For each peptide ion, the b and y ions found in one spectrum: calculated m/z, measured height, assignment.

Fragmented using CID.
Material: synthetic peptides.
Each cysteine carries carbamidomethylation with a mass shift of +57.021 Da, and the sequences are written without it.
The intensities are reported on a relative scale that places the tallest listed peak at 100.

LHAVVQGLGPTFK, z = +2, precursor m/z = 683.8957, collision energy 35
-----
251.150 32 b2
294.181 3 y2
322.187 27 b3
331.697 1 y6 2+
353.206 1 b7 2+
360.208 1 y7 2+
395.229 1 y3
409.748 1 b8 2+
421.256 18 b4
424.237 1 y8 2+
438.259 1 b9 2+
473.771 1 y9 2+
486.785 1 b10 2+
492.282 21 y4
520.324 21 b5
523.306 1 y10 2+
537.309 2 b11 2+
549.303 28 y5
558.824 1 y11 2+
610.843 1 b12 2+
648.383 20 b6
662.387 6 y6
705.404 5 b7
719.409 33 y7
818.488 27 b8
847.467 26 y8
875.510 22 b9
946.536 52 y9
972.562 1 b10
1045.604 40 y10
1073.610 4 b11
1116.641 100 y11
1220.679 4 b12
1253.700 1 y12
-----

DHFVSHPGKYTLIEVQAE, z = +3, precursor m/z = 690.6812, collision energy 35
-----
200.584 1 b3 2+
219.098 8 y2
250.119 1 b4 2+
253.093 10 b2
347.156 8 y3
362.164 2 b6 2+
400.162 8 b3
439.201 1 b8 2+
446.225 6 y4
499.230 6 b4
503.249 3 b9 2+
575.267 24 y5
584.780 5 b10 2+
586.262 5 b5
597.324 10 y10 2+
674.361 46 y12 2+
688.351 1 y6
723.321 17 b6
742.891 2 y13 2+
748.388 40 b13 2+
786.407 5 y14 2+
801.435 6 y7
812.910 46 b14 2+
820.374 1 b7
835.941 14 y15 2+
862.444 69 b15 2+
877.395 7 b8
902.483 3 y8
909.475 38 y16 2+
926.473 100 b16 2+
961.992 42 b17 2+
1005.490 1 b9
1065.546 1 y9
1168.553 1 b10
1193.641 1 y10
1250.663 1 y11
1269.601 1 b11
1347.715 1 y12
1382.685 1 b12
1484.774 1 y13
1495.769 1 b13
1624.812 1 b14
1670.875 1 y15
-----

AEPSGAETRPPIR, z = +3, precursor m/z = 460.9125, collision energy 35
-----
175.119 1 y1
193.132 1 y3 2+
201.087 19 b2
241.658 1 y4 2+
288.203 1 y2
298.140 1 b3
319.708 1 y5 2+
370.232 2 y6 2+
385.172 1 b4
385.256 1 y3
434.754 1 y7 2+
442.193 4 b5
450.215 1 b9 2+
470.272 1 y8 2+
482.309 1 y4
498.741 1 b10 2+
498.783 1 y9 2+
513.230 1 b6
542.299 2 y10 2+
547.267 1 b11 2+
590.825 100 y11 2+
603.809 1 b12 2+
638.410 1 y5
642.273 1 b7
739.457 1 y6
743.321 1 b8
899.422 1 b9
1206.611 1 b12
-----

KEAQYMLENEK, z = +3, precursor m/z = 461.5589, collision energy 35
-----
129.576 1 b2 2+
147.113 2 y1
165.095 1 b3 2+
229.124 1 b4 2+
258.145 3 b2
260.124 4 y4 2+
276.155 2 y2
310.656 8 b5 2+
316.666 23 y5 2+
376.176 39 b6 2+
382.186 13 y6 2+
390.198 8 y3
432.718 36 b7 2+
457.241 1 b4
497.239 3 b8 2+
519.241 47 y4
527.747 1 y8 2+
554.261 1 b9 2+
563.266 1 y9 2+
618.782 2 b10 2+
620.304 48 b5
632.325 100 y5
751.344 19 b6
763.365 11 y6
864.428 1 b7
926.429 1 y7
993.471 1 b8
1107.514 1 b9
-----

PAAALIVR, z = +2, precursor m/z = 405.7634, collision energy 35
-----
169.097 33 b2
175.119 3 y1
240.134 20 b3
250.681 1 y4 2+
274.187 8 y2
311.171 18 b4
321.719 1 y6 2+
357.237 1 y7 2+
387.271 23 y3
424.255 11 b5
500.355 31 y4
537.340 5 b6
571.393 28 y5
636.408 3 b7
642.430 100 y6
713.467 27 y7
-----

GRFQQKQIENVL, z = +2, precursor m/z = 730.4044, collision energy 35
-----
214.130 4 b2
231.170 1 y2
345.213 1 y3
361.198 2 b3
422.250 1 y7 2+
437.238 9 b7 2+
474.256 3 y4
486.280 2 y8 2+
489.257 15 b4
493.780 5 b8 2+
550.309 7 y9 2+
558.301 14 b9 2+
587.340 3 y5
615.323 25 b10 2+
617.315 31 b5
623.843 1 y10 2+
664.857 100 b11 2+
715.398 4 y6
745.410 28 b6
843.493 5 y7
873.469 22 b7
971.552 2 y8
986.553 25 b8
1099.611 2 y9
1115.596 24 b9
1229.639 2 b10
1246.679 1 y10
-----

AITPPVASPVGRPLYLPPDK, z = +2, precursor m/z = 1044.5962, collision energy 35
-----
359.193 3 y3
383.229 1 b4
456.245 27 y4
480.282 1 b5
569.329 4 y5
578.330 1 y10 2+
579.350 1 b6
622.362 1 b13 2+
650.387 3 b7
676.390 1 y12 2+
678.904 1 b14 2+
732.393 1 y6
737.419 2 b8
755.425 1 y14 2+
760.435 2 b15 2+
816.977 1 b16 2+
834.472 1 b9
845.477 1 y7
853.485 2 y16 2+
865.504 1 b17 2+
902.012 100 y17 2+
933.540 1 b10
942.529 4 y8
952.536 25 y18 2+
971.543 3 b19 2+
990.562 2 b11
1009.078 2 y19 2+
1098.631 1 y9
1146.663 4 b12
1155.652 4 y10
1243.716 1 b13
1254.720 1 y11
1351.773 12 y12
1356.800 2 b14
1438.805 10 y13
1509.842 6 y14
1519.863 5 b15
1608.911 1 y15
1632.947 34 b16
1705.964 3 y16
1730.000 1 b17
1803.016 2 y17
1904.064 1 y18
1942.080 1 b19
-----

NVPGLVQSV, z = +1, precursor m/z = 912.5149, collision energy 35
-----
311.171 1 b3
333.177 1 y3
368.193 1 b4
432.245 1 y4
481.277 2 b5
545.329 1 y5
580.345 8 b6
602.351 1 y6
699.404 100 y7
708.404 6 b7
795.436 6 b8
798.472 2 y8
-----

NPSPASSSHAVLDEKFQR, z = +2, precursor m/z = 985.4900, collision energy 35
-----
299.135 1 b3
303.178 2 y2
396.188 1 b4
433.194 1 b9 2+
450.246 7 y3
467.225 3 b5
553.304 2 y9 2+
554.257 1 b6
578.341 12 y4
632.302 1 b13 2+
641.289 1 b7
665.349 1 y11 2+
696.823 1 b14 2+
707.383 51 y5
728.321 2 b8
752.381 6 y13 2+
787.900 2 y14 2+
822.410 16 y6
834.405 1 b16 2+
865.380 8 b9
879.942 100 y16 2+
898.434 2 b17 2+
928.469 35 y17 2+
935.495 23 y7
936.417 21 b10
1034.563 22 y8
1035.485 20 b11
1105.600 16 y9
1148.569 6 b12
1242.659 10 y10
1263.596 27 b13
1329.691 7 y11
1392.639 7 b14
1416.723 6 y12
1503.755 10 y13
1520.734 3 b15
1574.792 3 y14
1667.802 1 b16
1671.845 14 y15
1758.877 2 y16
1795.861 2 b17
-----

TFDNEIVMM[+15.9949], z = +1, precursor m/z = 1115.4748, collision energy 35
-----
364.150 3 b3
396.162 9 y3
478.193 4 b4
509.246 19 y4
607.236 20 b5
638.289 6 y5
720.320 59 b6
752.332 5 y6
819.388 100 b7
867.359 9 y7
950.429 79 b8
1014.427 1 y8
-----

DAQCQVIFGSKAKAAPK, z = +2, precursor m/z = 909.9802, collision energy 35
-----
315.130 9 b3
315.203 9 y3
386.240 9 y4
429.264 1 y9 2+
475.161 6 b4
514.335 8 y5
559.340 2 y11 2+
585.372 14 y6
603.219 6 b5
608.874 2 y12 2+
653.316 1 b12 2+
702.288 24 b6
713.467 9 y7
717.364 1 b13 2+
752.882 26 b14 2+
752.919 26 y14 2+
788.401 52 b15 2+
800.499 9 y8
815.372 17 b7
816.948 16 y15 2+
836.927 12 b16 2+
852.467 100 y16 2+
857.520 52 y9
962.440 11 b8
1004.589 68 y10
1019.461 4 b9
1106.494 5 b10
1117.673 63 y11
1216.741 23 y12
1234.589 4 b11
1305.626 9 b12
1344.800 8 y13
1433.721 12 b13
1504.758 17 b14
1504.830 17 y14
1575.795 51 b15
1672.848 1 b16
-----

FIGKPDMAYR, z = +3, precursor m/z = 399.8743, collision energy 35
-----
175.119 4 y1
205.113 2 y3 2+
223.642 1 b4 2+
261.160 100 b2
270.634 3 y4 2+
272.168 2 b5 2+
318.181 2 b3
328.147 2 y5 2+
329.682 5 b6 2+
338.182 10 y2
376.673 19 y6 2+
395.202 1 b7 2+
409.219 13 y3
440.721 3 y7 2+
446.276 1 b4
512.252 2 b9 2+
525.774 86 y9 2+
540.260 11 y4
543.329 2 b5
655.287 2 y5
658.356 1 b6
752.340 77 y6
789.396 1 b7
937.456 1 y8
-----

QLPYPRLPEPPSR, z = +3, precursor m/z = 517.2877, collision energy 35
-----
175.119 1 y1
228.632 1 y4 2+
242.150 7 b2
262.151 1 y2
341.680 2 y6 2+
359.204 1 y3
378.214 1 b6 2+
398.222 1 y7 2+
434.756 1 b7 2+
456.257 5 y4
476.272 2 y8 2+
483.282 1 b8 2+
502.266 1 b4
524.799 38 y9 2+
585.299 1 y5
596.330 1 b10 2+
599.319 1 b5
606.330 2 y10 2+
644.856 1 b11 2+
654.857 100 y11 2+
682.352 2 y6
688.372 1 b12 2+
711.399 1 y12 2+
755.420 1 b6
795.436 1 y7
868.504 1 b7
1094.599 1 b9
-----